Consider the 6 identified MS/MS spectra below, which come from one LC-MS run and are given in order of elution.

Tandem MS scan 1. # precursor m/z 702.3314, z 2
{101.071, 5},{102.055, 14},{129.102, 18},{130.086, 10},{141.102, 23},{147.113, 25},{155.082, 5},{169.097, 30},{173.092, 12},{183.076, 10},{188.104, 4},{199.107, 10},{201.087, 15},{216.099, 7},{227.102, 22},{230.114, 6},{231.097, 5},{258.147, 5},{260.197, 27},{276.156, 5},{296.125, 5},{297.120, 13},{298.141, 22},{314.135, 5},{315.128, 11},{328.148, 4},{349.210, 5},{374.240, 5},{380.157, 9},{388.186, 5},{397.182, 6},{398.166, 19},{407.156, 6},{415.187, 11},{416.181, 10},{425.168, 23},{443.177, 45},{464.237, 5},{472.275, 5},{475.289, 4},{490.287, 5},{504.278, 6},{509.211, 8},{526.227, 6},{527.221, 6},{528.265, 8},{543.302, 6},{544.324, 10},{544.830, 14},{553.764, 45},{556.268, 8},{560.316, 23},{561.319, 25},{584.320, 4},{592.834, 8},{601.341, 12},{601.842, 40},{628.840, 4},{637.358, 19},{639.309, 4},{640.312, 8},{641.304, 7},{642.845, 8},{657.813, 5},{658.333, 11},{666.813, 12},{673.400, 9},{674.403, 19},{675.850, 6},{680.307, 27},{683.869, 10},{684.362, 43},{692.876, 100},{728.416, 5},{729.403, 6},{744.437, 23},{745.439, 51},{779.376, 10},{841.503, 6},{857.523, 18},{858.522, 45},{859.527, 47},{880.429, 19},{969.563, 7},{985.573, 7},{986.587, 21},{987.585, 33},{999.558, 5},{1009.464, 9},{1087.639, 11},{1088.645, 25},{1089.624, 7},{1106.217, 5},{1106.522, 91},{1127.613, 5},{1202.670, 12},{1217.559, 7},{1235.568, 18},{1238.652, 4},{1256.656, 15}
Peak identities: 147.113 y1 +K, 349.210 y3 +TT, 464.237 y4 +D, 680.307 y6 +SE, 779.376 y7 +V, 880.429 y8 +T, 1009.464 y9 +E, 1106.522 y10 +P, 553.764 y10++, 1235.568 y11 +E, 666.813 y12++ +P, 169.097 b2 +AP, 298.141 b3 +E, 129.102 y1-H2O, 130.086 y1-NH3, 1217.559 y11-H2O, 657.813 y12-H2O++, 141.102 a2, 328.148 int(PET), 102.055 immonium E
Peptide: APEPETVSEDTTK
Posterior probability: 0.99
Molecular formula: C58H94N14O26; Explained intensity: 26%; Observed mass: 1402.648 Da
Likely also present: EANTQLAIRQEK, charge 2, m/z 700.88; its peaks: 201.087 b2, 276.156 y2, 315.128 b3, 416.181 b4, 560.316 y4, 673.400 y5, 744.437 y6, 857.523 y7, 985.573 y8

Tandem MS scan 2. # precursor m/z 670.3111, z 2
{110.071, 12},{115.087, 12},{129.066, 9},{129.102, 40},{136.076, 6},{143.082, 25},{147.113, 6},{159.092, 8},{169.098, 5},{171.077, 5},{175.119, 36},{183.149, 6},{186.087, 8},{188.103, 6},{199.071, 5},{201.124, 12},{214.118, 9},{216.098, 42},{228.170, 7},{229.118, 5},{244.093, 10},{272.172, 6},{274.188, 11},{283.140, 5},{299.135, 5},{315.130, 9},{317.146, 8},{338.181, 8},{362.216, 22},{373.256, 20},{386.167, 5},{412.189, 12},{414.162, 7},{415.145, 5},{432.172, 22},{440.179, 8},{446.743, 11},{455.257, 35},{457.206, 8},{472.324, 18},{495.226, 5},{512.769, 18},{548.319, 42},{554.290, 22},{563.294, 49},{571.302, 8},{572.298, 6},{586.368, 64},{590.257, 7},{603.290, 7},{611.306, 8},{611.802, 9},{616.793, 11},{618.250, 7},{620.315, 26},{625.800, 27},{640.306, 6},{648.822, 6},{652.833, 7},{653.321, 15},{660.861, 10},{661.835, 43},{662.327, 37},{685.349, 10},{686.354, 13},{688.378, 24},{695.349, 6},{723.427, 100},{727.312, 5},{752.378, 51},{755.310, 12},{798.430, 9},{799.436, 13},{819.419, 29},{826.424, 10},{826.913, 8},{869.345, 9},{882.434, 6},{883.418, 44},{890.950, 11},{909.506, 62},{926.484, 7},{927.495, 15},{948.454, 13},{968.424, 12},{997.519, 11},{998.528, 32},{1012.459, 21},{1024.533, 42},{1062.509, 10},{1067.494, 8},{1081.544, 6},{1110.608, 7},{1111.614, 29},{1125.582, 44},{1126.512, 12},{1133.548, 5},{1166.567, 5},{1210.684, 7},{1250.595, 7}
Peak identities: 175.119 y1 +R, 338.181 y2 +Y, 548.319 y4 +PL, 695.349 y5 +M[+15.9949], 752.378 y6 +G, 883.418 y7 +M, 1012.459 y8 +E, 1126.512 y9 +N, 143.082 b2 +AA, 214.118 b3 +A, 457.206 b5 +NE, 688.378 y6-CH4SO, 819.419 y7-CH4SO, 1062.509 y9-CH4SO, 1133.548 y10-CH4SO, 440.179 b5-NH3, 115.087 a2, 136.076 immonium Y
Peptide: AAANEMGM[+15.9949]PLYR
Posterior probability: 0.99
Molecular formula: C56H90N16O18S2; Explained intensity: 22%; Observed mass: 1338.608 Da
Likely also present: QTGERVTNTDWHNVVVR, charge 3, m/z 671.01; its peaks: 274.188 y2, 373.256 y3, 472.324 y4, 586.368 y5, 723.427 y6, 909.506 y7, 1024.533 y8, 1125.582 y9

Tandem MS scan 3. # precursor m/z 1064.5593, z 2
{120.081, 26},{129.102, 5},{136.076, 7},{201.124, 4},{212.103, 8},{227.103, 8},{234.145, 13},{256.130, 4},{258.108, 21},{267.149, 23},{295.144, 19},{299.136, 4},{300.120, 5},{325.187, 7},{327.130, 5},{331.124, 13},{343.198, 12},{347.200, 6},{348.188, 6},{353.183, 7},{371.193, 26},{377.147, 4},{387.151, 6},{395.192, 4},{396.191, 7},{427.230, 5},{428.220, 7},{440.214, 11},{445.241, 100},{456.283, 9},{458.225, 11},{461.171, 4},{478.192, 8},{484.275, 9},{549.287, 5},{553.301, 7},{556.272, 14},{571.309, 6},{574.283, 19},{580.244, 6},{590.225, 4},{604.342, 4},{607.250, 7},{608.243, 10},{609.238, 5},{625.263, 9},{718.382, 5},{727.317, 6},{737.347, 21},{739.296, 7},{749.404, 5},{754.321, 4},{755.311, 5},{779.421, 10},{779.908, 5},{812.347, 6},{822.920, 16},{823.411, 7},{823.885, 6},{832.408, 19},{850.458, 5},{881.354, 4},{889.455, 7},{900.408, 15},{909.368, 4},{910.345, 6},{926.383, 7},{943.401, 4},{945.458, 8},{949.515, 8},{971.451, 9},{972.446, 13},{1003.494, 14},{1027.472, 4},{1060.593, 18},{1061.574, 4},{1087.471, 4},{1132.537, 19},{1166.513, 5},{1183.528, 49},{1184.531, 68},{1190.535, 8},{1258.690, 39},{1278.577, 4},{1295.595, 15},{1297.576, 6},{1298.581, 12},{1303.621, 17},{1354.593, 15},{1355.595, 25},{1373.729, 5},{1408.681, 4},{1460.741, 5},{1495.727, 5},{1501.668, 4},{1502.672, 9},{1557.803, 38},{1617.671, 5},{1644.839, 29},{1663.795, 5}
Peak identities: 234.145 y2 +SK, 549.287 y5 +SDI, 749.404 y7 +TV, 850.458 y8 +T, 1060.593 y10 +PL, 1258.690 y12 +PT, 1373.729 y13 +D, 1460.741 y14 +S, 1557.803 y15 +P, 1644.839 y16 +S, 822.920 y16++, 258.108 b3 +EGA, 371.193 b4 +L, 484.275 b5 +I, 571.309 b6 +S, 129.102 y1-H2O, 353.183 b4-H2O, 553.301 b6-H2O, 343.198 a4, 456.283 a5, 300.120 int(PSD), 387.151 int(SPSD)
Peptide: EGALISPSDPTPLTTVSDISK
Posterior probability: 0.99
Molecular formula: C92H154N22O35; Explained intensity: 25%; Observed mass: 2127.104 Da
Likely also present: FFTNDFGNPDAYYEPNSK, charge 2, m/z 1063.46; its peaks: 295.144 b2, 348.188 y3, 396.191 b3, 445.241 y4, 574.283 y5, 625.263 b5, 737.347 y6, 900.408 y7, 943.401 b8, 971.451 y8, 1183.528 y10, 1297.576 y11, 1354.593 y12, 1501.668 y13

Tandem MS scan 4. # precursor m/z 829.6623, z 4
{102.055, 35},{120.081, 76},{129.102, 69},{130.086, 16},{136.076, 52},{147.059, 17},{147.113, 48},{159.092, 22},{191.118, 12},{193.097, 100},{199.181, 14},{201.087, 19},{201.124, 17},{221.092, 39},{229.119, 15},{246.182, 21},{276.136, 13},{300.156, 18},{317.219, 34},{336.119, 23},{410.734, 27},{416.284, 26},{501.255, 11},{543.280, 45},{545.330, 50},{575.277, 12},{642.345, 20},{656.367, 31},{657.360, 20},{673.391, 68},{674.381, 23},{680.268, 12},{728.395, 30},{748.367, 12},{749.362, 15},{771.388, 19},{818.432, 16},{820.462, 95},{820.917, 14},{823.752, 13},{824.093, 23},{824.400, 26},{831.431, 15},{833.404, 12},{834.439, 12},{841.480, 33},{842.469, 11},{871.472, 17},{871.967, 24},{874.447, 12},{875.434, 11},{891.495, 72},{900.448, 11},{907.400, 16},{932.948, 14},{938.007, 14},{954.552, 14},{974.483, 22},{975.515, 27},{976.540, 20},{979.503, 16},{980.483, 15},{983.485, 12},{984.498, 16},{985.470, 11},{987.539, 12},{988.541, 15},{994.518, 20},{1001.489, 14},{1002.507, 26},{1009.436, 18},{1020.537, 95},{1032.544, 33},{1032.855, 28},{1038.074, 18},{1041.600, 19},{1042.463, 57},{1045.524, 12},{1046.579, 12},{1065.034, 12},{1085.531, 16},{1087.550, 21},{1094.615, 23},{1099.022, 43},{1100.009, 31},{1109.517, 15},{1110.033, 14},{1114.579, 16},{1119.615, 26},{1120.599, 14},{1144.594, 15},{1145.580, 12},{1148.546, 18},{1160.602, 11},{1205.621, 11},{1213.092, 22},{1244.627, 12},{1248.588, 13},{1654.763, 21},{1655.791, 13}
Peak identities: 147.113 y1 +K, 246.182 y2 +V, 317.219 y3 +A, 416.284 y4 +V, 545.330 y5 +E, 673.391 y6 +Q, 820.462 y7 +F, 410.734 y7++, 891.495 y8 +A, 1020.537 y9 +E, 1119.615 y10 +V, 831.431 y15++, 1002.507 y18++ +NDI, 221.092 b2 +GY, 336.119 b3 +D, 680.268 b6 +C[+71.0371]GL, 907.400 b8 +QV, 575.277 b10++ +KN, 1654.763 b14, 1042.463 b18++, 1099.022 b19++ +I, 1148.546 b20++ +V, 1213.092 b21++ +E, 1248.588 b22++ +A, 129.102 y1-H2O, 130.086 y1-NH3, 656.367 y6-NH3, 193.097 a2, 201.087 int(EA), 201.124 int(DI-CO), 229.119 int(DI), 276.136 int(FQ), 300.156 int(VEA), 102.055 immonium E, 120.081 immonium F, 136.076 immonium Y
Peptide: GYDC[+71.0371]GLQVKNYNDIKEGDIVEAFQEVAVK
Posterior probability: 0.90
Observed mass: 3314.620 Da

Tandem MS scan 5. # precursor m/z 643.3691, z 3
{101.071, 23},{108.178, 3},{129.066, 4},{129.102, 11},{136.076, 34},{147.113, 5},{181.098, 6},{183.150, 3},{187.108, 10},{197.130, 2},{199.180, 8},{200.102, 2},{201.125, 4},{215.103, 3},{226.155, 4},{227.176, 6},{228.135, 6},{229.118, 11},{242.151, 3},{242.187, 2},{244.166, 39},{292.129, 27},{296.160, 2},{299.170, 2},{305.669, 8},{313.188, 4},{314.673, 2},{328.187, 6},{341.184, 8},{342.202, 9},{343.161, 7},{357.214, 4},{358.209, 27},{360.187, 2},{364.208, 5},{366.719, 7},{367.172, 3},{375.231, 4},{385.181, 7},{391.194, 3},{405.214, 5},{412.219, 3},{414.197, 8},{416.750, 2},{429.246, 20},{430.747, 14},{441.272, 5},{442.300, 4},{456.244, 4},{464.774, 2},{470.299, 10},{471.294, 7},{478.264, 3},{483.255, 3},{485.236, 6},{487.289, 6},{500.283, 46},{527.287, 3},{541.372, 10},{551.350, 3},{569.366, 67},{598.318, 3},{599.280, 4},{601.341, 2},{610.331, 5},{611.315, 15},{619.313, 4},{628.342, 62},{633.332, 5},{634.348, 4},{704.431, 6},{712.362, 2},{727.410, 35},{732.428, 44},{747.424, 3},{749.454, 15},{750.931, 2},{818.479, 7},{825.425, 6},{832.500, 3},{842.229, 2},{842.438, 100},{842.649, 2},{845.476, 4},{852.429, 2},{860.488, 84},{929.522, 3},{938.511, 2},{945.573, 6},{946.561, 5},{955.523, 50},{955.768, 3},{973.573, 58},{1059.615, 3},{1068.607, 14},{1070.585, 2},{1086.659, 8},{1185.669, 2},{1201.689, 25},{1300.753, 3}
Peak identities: 147.113 y1 +K, 244.166 y2 +P, 358.209 y3 +N, 429.246 y4 +A, 500.283 y5 +A, 628.342 y6 +Q, 314.673 y6++, 727.410 y7 +V, 364.208 y7++, 842.438 y8 +D, 955.523 y9 +L, 478.264 y9++, 1068.607 y10 +I, 242.187 b2 +KL, 357.214 b3 +D, 470.299 b4 +L, 569.366 b5 +V, 732.428 b6 +Y, 366.719 b6++, 860.488 b7 +Q, 430.747 b7++, 973.573 b8 +I, 487.289 b8++, 1086.659 b9 +L, 1201.689 b10 +D, 601.341 b10++, 1300.753 b11 +V, 129.102 y1-H2O, 226.155 y2-H2O, 341.184 y3-NH3, 412.219 y4-NH3, 483.255 y5-NH3, 611.315 y6-NH3, 551.350 b5-H2O, 442.300 a4, 541.372 a5, 704.431 a6, 945.573 a8, 187.108 int(DV-CO), 199.180 int(IL-CO), 200.102 int(QA), 201.125 int(LD-CO), 215.103 int(DV), 227.176 int(IL), 228.135 int(VQ), 229.118 int(LD), 242.151 int(QI), 292.129 int(YQ), 299.170 int(VQA), 328.187 int(DLV), 342.202 int(LDL), 343.161 int(DVQ), 385.181 int(QAAN), 405.214 int(YQI), 414.197 int(DVQA), 441.272 int(LDLV), 456.244 int(LDVQ), 101.071 immonium Q, 136.076 immonium Y
Peptide: KLDLVYQILDVQAANPK
Posterior probability: 0.99
Molecular formula: C88H146N22O26; Explained intensity: 87%; Observed mass: 1927.085 Da

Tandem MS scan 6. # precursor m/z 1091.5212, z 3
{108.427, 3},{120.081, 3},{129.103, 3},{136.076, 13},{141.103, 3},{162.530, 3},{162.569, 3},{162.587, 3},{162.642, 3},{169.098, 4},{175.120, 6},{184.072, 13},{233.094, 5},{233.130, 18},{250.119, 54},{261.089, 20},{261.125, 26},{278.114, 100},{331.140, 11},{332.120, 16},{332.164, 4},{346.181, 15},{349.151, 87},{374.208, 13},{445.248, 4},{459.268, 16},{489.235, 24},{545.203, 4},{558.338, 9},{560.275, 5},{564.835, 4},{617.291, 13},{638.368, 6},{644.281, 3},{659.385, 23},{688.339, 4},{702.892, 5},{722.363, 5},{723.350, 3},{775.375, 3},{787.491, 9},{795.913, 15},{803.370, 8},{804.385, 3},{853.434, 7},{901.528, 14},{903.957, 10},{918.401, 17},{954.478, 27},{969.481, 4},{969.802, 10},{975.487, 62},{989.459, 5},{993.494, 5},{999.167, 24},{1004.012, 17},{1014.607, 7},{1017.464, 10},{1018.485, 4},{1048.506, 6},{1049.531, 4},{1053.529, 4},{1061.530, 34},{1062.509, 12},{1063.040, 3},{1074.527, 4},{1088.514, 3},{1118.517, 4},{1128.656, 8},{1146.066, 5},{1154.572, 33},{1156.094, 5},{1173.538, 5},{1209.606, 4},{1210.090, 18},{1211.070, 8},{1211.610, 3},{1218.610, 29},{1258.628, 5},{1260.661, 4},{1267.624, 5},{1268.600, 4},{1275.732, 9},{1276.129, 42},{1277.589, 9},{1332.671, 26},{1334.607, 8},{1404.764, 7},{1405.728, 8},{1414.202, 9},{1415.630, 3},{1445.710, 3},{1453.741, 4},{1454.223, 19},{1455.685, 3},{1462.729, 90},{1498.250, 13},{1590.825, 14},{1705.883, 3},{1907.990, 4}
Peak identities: 175.120 y1 +R, 346.181 y3 +GN, 459.268 y4 +L, 558.338 y5 +V, 659.385 y6 +T, 787.491 y7 +K, 901.528 y8 +N, 1014.607 y9 +L, 1128.656 y10 +N, 564.835 y10++, 1275.732 y11 +F, 638.368 y11++, 1404.764 y12 +E, 702.892 y12++, 1590.825 y14 +GE, 795.913 y14++, 1705.883 y15 +D, 853.434 y15++, 903.957 y16++ +T, 1907.990 y17 +T, 954.478 y17++, 1004.012 y18++ +V, 1061.530 y19++ +D, 1154.572 y20++ +W, 1218.610 y21++ +Q, 1276.129 y22++ +D, 1332.671 y23++ +L, 1414.202 y24++ +Y, 1462.729 y25++ +P, 975.487 y25+++, 1498.250 y26++ +A, 278.114 b2 +NY, 349.151 b3 +A, 722.363 b6 +PYL, 1146.066 y20-NH3++, 1209.606 y21-H2O++, 1210.090 y21-NH3++, 1267.624 y22-NH3++, 1454.223 y25-NH3++, 261.089 b2-NH3, 331.140 b3-H2O, 332.120 b3-NH3, 1455.685 b25-NH3++, 250.119 a2, 141.103 int(AP-CO), 169.098 int(AP), 233.130 int(PY-CO), 261.125 int(PY), 332.164 int(YAP), 374.208 int(PYL), 445.248 int(APYL), 489.235 int(PYLD), 545.203 int(DQWD), 120.081 immonium F, 136.076 immonium Y
Peptide: NYAPYLDQWDVTTDGEEFNLNKTVLGNR
Posterior probability: 0.99
Molecular formula: C145H214N38O49; Explained intensity: 79%; Observed mass: 3271.542 Da

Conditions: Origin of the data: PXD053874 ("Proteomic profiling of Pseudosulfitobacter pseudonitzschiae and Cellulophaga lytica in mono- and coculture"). Species listed for the study: Cellulophaga lytica and Pseudosulfitobacter pseudonitzschiae. The digest was prepared with trypsin. The mass spectrometer used was Orbitrap Exploris 480, with HCD as the fragmentation method.